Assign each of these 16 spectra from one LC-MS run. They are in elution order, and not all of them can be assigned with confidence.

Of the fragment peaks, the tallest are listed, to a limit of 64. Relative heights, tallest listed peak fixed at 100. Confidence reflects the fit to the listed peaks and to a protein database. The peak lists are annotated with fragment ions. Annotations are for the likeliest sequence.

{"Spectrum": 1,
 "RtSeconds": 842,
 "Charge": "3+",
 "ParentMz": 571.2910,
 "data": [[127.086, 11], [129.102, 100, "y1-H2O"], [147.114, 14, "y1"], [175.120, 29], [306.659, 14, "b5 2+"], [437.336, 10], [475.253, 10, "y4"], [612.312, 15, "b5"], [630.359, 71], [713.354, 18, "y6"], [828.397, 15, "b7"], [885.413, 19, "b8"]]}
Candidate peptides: {"INNRNTDGLTHEQAK selected as M+1": 0.90}
Calculated mass: 1709.8445 Da
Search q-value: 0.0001
Protein: PDZ and LIM domain protein Zasp (DPMN_030917, A0A9D4RIS3)
Position in protein: 61-75
Precursor neutral mass: 1710.851 Da (M+1 peak)

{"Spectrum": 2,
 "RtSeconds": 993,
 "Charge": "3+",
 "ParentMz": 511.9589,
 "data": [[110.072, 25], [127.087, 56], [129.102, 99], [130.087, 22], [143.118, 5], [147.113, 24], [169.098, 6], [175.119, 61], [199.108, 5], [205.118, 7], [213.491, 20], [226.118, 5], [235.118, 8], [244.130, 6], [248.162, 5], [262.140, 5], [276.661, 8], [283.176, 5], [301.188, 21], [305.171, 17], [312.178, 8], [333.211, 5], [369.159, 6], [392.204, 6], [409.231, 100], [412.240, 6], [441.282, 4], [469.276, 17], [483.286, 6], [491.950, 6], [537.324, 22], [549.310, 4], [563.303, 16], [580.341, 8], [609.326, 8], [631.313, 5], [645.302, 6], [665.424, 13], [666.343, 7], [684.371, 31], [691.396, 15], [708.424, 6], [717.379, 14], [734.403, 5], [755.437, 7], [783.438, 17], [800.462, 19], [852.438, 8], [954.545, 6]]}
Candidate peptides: unidentified
Precursor neutral mass: 1532.855 Da

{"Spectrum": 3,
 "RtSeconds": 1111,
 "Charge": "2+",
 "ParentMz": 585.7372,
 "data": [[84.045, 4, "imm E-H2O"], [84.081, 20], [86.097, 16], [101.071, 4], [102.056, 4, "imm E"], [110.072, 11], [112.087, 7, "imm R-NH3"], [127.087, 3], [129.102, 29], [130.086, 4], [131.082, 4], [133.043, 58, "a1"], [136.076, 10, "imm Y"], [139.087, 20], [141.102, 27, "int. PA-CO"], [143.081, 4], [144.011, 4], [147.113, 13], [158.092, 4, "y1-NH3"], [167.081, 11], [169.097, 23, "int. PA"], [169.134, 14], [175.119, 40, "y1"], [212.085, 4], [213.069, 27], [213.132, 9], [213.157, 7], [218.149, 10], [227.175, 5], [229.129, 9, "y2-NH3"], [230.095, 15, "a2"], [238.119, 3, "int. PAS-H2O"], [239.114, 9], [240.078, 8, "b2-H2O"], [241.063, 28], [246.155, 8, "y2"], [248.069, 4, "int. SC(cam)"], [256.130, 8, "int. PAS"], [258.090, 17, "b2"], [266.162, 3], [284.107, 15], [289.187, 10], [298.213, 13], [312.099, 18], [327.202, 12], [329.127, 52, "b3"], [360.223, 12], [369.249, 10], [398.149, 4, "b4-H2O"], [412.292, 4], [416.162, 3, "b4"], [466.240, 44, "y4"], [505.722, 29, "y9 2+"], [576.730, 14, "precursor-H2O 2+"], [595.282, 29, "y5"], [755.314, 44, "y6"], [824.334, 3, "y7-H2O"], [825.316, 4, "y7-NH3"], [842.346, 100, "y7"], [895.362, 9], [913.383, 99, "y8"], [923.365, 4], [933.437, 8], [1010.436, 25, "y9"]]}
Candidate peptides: {"C(cam)PASC(cam)EGYAR": 0.75}
Precursor neutral mass: 1169.460 Da

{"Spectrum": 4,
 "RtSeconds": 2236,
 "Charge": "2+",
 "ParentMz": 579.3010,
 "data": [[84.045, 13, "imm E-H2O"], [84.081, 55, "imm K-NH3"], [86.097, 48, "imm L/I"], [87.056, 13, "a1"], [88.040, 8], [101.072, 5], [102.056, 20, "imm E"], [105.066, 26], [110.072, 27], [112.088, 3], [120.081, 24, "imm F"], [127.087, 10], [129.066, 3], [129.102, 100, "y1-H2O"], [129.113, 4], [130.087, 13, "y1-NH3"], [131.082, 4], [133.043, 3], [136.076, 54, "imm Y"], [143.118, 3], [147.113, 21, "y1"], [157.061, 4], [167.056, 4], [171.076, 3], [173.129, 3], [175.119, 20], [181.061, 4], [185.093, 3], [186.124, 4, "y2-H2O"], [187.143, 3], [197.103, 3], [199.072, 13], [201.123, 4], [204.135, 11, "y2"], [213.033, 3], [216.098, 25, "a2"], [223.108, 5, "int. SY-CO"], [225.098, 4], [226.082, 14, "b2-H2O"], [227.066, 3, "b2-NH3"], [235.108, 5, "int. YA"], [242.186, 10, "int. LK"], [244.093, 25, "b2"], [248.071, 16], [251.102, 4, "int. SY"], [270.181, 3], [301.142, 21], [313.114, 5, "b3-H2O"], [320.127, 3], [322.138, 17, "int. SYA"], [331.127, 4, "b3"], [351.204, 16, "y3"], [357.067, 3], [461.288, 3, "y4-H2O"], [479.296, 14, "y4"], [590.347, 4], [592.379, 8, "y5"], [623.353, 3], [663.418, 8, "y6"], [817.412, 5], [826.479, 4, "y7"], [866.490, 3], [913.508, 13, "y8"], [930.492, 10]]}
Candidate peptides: {"NESYALKFGK selected as M+1": 0.90}
Calculated mass: 1155.5924 Da
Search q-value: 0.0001
Protein: ADP/ATP translocase (DPMN_023716, A0A9D4RBM8)
Position in protein: 111-120
Precursor neutral mass: 1156.587 Da (M+1 peak)

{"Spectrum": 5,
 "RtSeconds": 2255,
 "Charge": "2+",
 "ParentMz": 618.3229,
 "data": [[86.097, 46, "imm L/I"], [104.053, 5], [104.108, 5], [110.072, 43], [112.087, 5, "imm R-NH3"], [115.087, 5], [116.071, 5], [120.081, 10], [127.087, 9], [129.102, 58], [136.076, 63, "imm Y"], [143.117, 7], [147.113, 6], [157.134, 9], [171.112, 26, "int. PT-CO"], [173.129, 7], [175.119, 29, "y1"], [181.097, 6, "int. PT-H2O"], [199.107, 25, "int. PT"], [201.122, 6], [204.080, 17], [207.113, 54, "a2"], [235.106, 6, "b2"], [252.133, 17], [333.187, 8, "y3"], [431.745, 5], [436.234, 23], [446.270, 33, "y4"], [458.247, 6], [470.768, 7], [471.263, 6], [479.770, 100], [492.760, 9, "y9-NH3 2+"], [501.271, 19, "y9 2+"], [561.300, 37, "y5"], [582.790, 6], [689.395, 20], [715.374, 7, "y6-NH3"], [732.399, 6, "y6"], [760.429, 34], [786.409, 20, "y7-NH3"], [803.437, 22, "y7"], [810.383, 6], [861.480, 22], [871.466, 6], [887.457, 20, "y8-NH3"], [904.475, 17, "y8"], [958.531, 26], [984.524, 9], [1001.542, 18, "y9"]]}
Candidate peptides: {"YAPTAK(carb)DLASR": 0.90}
Calculated mass: 1234.6306 Da
Mass error: +0.5 ppm
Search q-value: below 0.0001
Protein: FAD-dependent oxidoreductase 2 FAD-binding domain-containing protein (DPMN_021448, A0A9D4NM23)
Position in protein: 72-82
Precursor neutral mass: 1234.631 Da

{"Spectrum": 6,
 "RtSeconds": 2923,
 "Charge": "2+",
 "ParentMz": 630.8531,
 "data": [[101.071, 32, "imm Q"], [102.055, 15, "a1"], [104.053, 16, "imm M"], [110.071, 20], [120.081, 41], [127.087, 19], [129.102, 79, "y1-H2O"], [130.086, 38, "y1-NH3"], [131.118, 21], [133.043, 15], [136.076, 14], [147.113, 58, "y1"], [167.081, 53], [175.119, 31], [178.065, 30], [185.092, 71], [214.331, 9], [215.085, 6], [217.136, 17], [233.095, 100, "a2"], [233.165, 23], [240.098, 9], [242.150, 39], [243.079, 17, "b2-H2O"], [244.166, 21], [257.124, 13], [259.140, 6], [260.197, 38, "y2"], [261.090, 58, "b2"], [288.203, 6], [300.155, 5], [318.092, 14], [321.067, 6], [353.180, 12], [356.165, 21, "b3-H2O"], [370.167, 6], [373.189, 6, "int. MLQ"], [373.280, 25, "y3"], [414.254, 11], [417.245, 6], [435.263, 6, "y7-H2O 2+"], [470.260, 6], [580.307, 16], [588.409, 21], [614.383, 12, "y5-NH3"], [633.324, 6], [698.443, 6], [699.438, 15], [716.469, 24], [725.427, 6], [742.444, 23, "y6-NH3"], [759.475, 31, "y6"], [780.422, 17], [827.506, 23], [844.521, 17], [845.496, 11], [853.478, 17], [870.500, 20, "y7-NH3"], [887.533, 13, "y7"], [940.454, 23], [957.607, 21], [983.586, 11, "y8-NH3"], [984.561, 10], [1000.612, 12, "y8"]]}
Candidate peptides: {"EMLQQSK(carb)ILK": 0.65}
Precursor neutral mass: 1259.692 Da

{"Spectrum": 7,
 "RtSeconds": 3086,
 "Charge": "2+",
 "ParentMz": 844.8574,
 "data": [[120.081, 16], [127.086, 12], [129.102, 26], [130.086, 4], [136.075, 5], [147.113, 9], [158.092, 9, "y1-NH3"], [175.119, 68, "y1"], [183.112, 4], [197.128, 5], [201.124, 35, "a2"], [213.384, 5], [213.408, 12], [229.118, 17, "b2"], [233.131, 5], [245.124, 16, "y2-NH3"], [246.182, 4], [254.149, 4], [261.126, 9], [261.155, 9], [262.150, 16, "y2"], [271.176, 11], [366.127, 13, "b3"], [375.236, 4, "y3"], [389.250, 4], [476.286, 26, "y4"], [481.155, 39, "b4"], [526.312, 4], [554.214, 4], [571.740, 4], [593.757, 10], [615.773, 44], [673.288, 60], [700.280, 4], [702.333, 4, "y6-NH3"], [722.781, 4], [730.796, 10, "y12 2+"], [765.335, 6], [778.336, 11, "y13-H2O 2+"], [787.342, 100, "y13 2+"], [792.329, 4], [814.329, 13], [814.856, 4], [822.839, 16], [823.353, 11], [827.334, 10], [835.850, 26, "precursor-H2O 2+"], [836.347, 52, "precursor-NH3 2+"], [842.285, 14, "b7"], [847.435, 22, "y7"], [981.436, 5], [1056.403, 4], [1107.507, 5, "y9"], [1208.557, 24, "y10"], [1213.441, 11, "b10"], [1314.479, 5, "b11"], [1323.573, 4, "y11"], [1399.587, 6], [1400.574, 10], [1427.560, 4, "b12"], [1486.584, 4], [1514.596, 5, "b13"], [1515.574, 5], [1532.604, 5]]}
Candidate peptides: {"DLDDTMEQNETLSR plus a sodium ion in place of a proton (+21.982 Da), site not determined": 0.90}
Protein: Myosin motor domain-containing protein (DPMN_026642, A0A9D4RDQ0)
Position in protein: 1799-1812
Precursor neutral mass: 1687.700 Da

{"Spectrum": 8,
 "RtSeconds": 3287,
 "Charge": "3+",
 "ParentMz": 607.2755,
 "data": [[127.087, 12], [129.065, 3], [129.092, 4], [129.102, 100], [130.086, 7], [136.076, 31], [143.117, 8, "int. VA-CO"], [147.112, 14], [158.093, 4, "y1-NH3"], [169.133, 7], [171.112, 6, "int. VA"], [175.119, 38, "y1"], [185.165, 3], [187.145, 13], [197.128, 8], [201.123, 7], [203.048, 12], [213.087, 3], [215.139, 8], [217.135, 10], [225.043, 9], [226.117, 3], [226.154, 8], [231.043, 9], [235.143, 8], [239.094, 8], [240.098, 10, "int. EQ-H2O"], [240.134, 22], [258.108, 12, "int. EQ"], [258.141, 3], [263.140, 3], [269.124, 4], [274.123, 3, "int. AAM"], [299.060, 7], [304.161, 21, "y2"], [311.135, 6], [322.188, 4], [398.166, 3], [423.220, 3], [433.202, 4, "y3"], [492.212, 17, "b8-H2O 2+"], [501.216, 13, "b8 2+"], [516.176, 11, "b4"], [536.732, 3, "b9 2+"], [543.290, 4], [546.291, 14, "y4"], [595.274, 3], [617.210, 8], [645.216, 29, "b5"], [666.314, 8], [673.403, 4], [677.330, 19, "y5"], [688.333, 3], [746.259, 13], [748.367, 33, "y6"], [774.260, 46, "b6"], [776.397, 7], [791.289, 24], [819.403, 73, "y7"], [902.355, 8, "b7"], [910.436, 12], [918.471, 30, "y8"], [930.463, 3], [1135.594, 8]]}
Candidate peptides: {"M(ox)E(-h2o)EQEEKVAAMLEER": 0.35, "M(ox)EE(-h2o)QEEKVAAMLEER": 0.35, "M(ox)EEQE(-h2o)EKVAAMLEER": 0.10, "M(ox)EEQEE(-h2o)KVAAMLEER": 0.05}
These differ only in where the modification sits.
Protein: Myosin motor domain-containing protein (DPMN_026642, A0A9D4RDQ0)
Position in protein: 824-838
Precursor neutral mass: 1818.805 Da

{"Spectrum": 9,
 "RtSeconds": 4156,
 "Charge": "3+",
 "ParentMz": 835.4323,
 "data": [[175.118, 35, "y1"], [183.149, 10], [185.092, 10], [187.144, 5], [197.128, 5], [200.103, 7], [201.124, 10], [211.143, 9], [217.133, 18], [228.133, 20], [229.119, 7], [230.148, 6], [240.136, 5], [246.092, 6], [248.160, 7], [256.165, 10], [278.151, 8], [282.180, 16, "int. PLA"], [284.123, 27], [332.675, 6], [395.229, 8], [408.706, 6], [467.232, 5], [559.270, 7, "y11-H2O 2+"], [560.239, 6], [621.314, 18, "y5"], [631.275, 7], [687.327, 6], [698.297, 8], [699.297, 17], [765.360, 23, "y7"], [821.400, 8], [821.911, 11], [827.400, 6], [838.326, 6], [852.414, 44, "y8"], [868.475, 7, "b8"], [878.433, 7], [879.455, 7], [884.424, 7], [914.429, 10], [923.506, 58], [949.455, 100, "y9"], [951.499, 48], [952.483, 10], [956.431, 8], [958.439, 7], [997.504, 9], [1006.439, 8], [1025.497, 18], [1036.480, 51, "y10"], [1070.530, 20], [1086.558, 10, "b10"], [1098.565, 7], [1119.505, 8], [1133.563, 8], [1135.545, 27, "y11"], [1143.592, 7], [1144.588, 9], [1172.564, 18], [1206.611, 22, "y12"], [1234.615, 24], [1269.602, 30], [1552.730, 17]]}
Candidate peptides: {"LKAAQEINMSPLAVSPSGSPMFAR selected as M+2": 0.90}
Calculated mass: 2501.2771 Da
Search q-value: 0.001
Precursor neutral mass: 2503.275 Da (M+2 peak)

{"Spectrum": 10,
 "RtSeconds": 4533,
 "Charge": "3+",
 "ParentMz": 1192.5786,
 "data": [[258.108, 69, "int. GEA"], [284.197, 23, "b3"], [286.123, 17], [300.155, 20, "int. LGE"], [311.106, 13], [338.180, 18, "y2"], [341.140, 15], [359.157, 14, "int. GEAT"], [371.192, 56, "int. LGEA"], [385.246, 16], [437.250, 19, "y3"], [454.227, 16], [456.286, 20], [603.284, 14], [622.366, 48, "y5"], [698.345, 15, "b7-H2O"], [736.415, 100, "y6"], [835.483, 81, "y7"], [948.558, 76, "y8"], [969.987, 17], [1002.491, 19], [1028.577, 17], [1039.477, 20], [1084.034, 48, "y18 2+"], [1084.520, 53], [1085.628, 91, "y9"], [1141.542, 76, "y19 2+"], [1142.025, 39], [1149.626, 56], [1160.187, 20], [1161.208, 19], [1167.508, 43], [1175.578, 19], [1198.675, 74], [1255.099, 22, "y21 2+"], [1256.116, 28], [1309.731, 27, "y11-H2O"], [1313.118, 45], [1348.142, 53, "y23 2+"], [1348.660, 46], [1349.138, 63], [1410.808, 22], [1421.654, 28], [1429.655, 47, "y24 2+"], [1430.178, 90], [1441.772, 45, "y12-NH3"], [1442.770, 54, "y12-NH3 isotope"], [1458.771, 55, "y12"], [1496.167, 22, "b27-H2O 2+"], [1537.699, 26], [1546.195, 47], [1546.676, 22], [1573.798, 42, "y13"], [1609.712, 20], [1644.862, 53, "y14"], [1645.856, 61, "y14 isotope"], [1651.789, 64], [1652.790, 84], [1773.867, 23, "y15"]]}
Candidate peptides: {"ILGEATMYADNIDTEYEADMELHLVNGKVYR selected as M+2": 0.90}
Calculated mass: 3572.6803 Da
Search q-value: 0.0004
Precursor neutral mass: 3574.714 Da (M+2 peak)

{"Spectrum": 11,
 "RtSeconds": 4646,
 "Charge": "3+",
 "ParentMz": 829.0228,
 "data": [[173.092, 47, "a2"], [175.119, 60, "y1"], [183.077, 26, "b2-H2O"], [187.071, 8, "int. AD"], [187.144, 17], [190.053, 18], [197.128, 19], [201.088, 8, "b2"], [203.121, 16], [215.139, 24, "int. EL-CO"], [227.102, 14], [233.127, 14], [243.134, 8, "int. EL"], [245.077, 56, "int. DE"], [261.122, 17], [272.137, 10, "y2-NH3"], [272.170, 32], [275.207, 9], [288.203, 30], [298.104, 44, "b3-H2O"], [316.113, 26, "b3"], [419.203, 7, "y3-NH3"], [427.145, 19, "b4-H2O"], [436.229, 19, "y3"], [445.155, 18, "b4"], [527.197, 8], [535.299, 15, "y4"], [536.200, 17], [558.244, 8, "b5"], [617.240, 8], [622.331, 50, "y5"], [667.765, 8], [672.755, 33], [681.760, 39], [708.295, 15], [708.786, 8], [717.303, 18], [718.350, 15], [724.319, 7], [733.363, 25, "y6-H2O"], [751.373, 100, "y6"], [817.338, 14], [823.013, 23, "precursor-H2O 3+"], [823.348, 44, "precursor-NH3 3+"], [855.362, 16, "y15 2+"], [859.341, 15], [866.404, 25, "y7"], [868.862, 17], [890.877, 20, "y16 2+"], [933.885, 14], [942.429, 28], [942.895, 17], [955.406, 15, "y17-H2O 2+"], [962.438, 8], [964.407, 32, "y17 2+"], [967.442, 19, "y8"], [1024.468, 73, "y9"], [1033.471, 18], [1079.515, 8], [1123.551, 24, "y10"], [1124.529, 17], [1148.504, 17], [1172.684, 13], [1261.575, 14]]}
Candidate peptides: {"EADELFAAGEYQVGTDESVFNR with a potassium ion in place of a proton (+37.956 Da) (unlocalised)": 0.90}
Protein: Annexin (DPMN_098065, A0A9D4R6A9)
Position in protein: 184-205
Precursor neutral mass: 2484.047 Da

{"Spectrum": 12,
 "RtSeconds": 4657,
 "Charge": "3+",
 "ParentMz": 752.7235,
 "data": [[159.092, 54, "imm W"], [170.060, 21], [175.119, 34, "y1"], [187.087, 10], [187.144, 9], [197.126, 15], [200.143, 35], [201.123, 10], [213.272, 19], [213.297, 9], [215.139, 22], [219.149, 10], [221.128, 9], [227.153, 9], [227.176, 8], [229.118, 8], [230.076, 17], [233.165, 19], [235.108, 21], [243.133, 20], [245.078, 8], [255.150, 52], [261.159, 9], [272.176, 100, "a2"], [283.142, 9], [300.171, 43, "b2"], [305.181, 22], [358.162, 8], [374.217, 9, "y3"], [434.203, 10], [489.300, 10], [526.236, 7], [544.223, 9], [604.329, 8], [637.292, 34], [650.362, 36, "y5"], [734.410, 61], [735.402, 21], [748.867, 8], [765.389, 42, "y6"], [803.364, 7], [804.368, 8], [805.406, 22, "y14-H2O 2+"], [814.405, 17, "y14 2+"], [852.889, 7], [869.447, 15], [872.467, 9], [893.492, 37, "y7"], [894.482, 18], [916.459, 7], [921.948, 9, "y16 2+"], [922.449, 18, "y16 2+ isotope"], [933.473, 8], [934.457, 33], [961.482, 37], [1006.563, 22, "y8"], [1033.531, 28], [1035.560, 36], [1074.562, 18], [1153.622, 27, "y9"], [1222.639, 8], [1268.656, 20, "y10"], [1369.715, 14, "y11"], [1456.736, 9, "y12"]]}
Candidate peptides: {"WLITNGNSTDFLKDYIQAR selected as M+1": 0.90, "WLITN(deam)GNSTDFLKDYIQAR": 0.05}
The 1 Da shift has two readings: isotope or deamidation.
Calculated mass: 2254.1382 Da
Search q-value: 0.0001
Protein: Exocyst complex component 7 (DPMN_032429, A0A9D4RK87)
Position in protein: 204-222
Precursor neutral mass: 2255.149 Da (M+1 peak)

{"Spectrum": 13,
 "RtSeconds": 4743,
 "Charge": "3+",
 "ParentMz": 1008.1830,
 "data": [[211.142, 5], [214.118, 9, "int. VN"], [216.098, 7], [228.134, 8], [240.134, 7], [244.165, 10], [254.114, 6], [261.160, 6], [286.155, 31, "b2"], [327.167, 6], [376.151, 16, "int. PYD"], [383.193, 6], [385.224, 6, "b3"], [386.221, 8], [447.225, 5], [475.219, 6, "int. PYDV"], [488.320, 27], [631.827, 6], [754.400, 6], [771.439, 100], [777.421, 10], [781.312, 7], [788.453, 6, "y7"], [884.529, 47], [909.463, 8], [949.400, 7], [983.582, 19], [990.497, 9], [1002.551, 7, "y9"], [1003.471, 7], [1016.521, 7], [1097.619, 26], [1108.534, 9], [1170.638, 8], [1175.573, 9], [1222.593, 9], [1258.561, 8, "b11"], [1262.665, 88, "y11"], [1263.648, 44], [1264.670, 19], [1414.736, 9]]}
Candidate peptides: {"VWVNQQESETGVTSTLPYDVSIEQALK selected as M+1": 0.55}
Precursor neutral mass: 3021.527 Da (M+1 peak)

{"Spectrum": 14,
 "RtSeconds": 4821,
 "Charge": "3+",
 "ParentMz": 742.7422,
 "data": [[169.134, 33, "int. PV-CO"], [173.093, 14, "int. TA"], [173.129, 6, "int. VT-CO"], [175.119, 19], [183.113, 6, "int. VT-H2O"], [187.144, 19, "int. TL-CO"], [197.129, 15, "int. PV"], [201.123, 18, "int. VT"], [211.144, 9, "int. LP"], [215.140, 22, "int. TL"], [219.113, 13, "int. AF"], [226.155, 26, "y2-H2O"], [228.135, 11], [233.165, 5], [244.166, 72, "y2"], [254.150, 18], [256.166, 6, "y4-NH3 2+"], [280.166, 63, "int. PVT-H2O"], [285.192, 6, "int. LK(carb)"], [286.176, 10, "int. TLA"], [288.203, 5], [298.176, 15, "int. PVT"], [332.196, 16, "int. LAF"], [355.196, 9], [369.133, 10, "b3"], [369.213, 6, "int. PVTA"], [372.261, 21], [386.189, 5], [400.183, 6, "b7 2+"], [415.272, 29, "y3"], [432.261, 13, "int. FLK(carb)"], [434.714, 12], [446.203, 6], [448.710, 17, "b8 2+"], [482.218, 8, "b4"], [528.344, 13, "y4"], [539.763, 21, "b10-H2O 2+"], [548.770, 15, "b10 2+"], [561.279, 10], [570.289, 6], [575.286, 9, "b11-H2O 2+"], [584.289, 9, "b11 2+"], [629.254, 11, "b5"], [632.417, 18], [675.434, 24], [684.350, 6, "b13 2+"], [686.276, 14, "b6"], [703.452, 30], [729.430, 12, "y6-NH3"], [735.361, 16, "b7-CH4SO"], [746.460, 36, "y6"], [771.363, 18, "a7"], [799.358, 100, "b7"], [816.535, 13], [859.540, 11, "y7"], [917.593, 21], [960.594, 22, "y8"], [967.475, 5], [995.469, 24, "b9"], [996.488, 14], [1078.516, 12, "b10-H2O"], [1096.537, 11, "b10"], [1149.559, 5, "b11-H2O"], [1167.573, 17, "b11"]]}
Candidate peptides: {"AC(cam)HLM(ox)GLPVTAVTLAFLK(carb)PK": 0.90}
Calculated mass: 2225.2065 Da
Mass error: -0.8 ppm
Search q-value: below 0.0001
Protein: Myosin motor domain-containing protein (DPMN_026642, A0A9D4RDQ0)
Position in protein: 282-301
Precursor neutral mass: 2225.205 Da

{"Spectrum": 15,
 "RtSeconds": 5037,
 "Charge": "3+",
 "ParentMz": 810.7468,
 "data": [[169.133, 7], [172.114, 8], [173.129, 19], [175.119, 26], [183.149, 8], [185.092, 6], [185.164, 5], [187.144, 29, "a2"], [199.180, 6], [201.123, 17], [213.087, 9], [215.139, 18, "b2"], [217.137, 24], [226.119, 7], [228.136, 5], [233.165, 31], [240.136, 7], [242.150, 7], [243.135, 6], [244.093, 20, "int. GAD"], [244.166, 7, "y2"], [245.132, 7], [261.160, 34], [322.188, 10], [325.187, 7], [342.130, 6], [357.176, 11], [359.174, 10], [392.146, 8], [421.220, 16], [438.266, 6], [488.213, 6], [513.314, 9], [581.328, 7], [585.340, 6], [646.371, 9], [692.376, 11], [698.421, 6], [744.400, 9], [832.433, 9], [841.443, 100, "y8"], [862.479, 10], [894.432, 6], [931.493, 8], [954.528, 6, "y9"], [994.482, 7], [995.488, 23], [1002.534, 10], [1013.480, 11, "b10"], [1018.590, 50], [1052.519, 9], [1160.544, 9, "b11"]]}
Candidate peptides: {"TIDEGADTPLFLAMLPPNTTSPK selected as M+1": 0.90}
Calculated mass: 2428.2196 Da
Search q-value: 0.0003
Protein: carbonyl reductase (NADPH) (DPMN_173832, A0A9D4IHA9)
Position in protein: 242-264
Precursor neutral mass: 2429.219 Da (M+1 peak)

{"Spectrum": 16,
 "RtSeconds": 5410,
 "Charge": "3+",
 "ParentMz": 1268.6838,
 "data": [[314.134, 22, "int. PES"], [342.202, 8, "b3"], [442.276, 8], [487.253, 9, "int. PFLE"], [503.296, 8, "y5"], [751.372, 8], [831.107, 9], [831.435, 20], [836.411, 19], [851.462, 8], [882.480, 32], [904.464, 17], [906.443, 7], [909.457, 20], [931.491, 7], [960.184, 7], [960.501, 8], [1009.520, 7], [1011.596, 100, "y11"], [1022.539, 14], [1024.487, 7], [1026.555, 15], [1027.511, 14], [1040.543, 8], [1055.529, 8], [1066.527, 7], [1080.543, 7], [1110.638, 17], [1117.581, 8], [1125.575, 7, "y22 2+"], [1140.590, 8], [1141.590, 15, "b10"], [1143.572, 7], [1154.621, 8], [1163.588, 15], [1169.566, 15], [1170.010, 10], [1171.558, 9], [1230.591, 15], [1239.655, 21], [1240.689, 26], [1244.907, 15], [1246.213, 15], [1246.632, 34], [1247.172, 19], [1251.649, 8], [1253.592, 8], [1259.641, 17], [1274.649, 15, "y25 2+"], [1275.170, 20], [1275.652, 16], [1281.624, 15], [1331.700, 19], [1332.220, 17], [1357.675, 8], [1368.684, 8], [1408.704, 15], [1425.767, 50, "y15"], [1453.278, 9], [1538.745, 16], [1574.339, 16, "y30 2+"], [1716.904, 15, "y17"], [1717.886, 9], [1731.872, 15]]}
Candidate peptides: {"LLDPESPFLELGQLAGYELYKGEEVPAGGIITGIGR selected as M+2": 0.80, "LLDPESPFLELGQ(deam)LAGYELYKGEEVPAGGIITGIGR selected as M+1": 0.05}
The 1 Da shift has two readings: isotope or deamidation.
Precursor neutral mass: 3803.030 Da (M+2 peak)

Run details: This one is from Dreissena polymorpha. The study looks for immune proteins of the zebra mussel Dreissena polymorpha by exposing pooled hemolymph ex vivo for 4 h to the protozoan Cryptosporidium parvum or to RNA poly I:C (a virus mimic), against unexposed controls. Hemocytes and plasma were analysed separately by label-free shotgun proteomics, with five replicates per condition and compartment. Peptides were generated by digestion with trypsin. The measurements were made on Q Exactive HF.